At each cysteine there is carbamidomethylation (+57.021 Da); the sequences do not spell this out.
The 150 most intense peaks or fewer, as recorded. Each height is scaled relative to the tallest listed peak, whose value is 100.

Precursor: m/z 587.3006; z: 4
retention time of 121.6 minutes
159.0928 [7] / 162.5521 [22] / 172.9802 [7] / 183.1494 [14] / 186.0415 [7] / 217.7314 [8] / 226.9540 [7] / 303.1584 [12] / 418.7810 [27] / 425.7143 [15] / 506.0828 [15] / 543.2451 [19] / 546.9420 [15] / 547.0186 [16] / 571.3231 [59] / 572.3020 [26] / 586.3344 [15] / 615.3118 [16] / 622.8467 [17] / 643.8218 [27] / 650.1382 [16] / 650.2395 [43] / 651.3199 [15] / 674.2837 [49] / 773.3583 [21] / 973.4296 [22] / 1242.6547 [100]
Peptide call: DHRPVSASPITVLEAVMAHCR (90%)
Modifications: only the fixed ones | Precursor mass error: +0.0 ppm | Backbone bonds with an ion: 7 of 20 | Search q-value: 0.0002 | Protein: Cortactin-binding protein 2 (LOC113070232, A0A6P6MSG6) | Residues the ladder does not order: D1-V5, S6-S8, P9-I10, T11-L13, E14-A15, A18-R21
Ions assigned: 1242.6547 [b12-18] | 674.2837 [y5] | 643.8218 [y11^2] | 572.3020 [b11-18^2] | 973.4296 [y8] | 773.3583 [y6] | 543.2451 [y4] | 425.7143 [b8^2] | 303.1584 [b5^2]

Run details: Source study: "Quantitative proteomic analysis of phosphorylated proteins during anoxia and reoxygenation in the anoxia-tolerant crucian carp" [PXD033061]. Species sampled: Carassius carassius. Recorded for this sample: material: brain; extract: phosphopeptides (TiO2 enrichment). Protease: trypsin. What were the spectra measured on? Q Exactive.